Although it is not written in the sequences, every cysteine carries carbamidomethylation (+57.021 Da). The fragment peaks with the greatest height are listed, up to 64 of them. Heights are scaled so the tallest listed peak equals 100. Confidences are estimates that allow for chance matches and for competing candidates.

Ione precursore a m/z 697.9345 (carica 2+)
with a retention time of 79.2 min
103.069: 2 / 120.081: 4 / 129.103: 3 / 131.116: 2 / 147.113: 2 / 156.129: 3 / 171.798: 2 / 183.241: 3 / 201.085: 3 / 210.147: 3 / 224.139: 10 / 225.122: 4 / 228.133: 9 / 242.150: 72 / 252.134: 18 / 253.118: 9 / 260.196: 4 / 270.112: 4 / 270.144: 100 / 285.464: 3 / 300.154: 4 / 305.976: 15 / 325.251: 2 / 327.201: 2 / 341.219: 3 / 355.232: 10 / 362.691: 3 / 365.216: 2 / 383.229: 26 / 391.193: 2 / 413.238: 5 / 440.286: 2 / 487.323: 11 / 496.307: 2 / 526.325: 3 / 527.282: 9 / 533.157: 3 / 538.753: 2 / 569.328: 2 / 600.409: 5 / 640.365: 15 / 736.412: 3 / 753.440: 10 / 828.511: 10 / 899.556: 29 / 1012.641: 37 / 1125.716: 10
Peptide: (+42.01)-NLLLAEVINIIK, probability 0.65
Measured neutral mass: 1393.854 Da
Ion assignments:
ion	m/z
y(1)	147.113
y(2)	260.196
y(4)	487.323
y(5)	600.409
y(7)	828.511
y(8)	899.556
y(9)	1012.641
y(10)	1125.716
b(2)	270.144
b(3)	383.229
b(4)	496.307
y(1)-H2O	129.103
b(2)-H2O	252.134
b(2)-NH3	253.118
b(3)-H2O	365.216
a(2)	242.150
a(3)	355.232
AE internal	201.085
IN internal	228.133
AEV internal	300.154
VIN internal	327.201
INI internal	341.219
LAEV internal	413.238
VINI internal	440.286

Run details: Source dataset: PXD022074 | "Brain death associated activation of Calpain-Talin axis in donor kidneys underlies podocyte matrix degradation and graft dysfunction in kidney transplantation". Sample organism: Homo sapiens. The sample: run type: fraction series; material: kidney cortex biopsy, pooled; fraction: gel slice 13. Enzyme used for proteolysis: trypsin. For these measurements the instrument was Q Exactive HF.